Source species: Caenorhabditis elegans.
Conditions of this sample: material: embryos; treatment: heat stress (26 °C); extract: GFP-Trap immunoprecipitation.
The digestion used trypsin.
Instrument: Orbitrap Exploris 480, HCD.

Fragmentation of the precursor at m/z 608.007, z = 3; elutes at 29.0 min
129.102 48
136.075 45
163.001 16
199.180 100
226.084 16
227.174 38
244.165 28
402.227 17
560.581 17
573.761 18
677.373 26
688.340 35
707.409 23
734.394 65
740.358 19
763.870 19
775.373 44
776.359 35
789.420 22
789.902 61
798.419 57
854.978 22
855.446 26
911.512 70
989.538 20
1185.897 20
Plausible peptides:
- LLQNANEKPIEAVSAPK	fairly confident
PTMs: none; Molecular formula: C80H136N22O26; Calculated mass: 1820.9996 Da; Bond coverage: 7 of 16; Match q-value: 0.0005; Source protein: Uncharacterized protein (CELE_T27A10.6, Q22822); Location: 372-388; Neutral mass: 1820.999 Da
Interpreted peaks:
129.102 48 y1-H2O
136.075 45 ?
163.001 16 ?
199.180 100 a2
226.084 16 ?
227.174 38 b2
244.165 28 y2
402.227 17 y4
560.581 17 ?
573.761 18 ?
677.373 26 y13++
688.340 35 ?
707.409 23 ?
734.394 65 y14++
740.358 19 ?
763.870 19 ?
775.373 44 ?
776.359 35 ?
789.420 22 y15-H2O++
789.902 61 y15-NH3++
798.419 57 y15++
854.978 22 y16++
855.446 26 ?
911.512 70 b8
989.538 20 ?
1185.897 20 ?